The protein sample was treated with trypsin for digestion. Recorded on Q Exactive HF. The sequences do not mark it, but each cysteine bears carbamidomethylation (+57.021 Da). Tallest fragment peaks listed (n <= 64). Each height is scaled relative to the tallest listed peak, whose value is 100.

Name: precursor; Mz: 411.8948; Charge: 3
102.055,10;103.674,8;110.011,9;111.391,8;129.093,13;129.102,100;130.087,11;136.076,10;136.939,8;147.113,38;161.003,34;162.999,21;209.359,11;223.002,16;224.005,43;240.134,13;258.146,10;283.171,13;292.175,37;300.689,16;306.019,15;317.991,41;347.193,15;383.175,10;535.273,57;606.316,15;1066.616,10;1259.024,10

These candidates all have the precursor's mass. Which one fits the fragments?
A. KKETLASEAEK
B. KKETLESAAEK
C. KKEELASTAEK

C = KKEELASTAEK.

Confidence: high
Ions assigned: y1 at 147.113, y3 at 347.193, y5 at 535.273, y6 at 606.316, b2 2+ at 129.102, b4 2+ at 258.146, y1-NH3 at 130.087, Imm-E at 102.055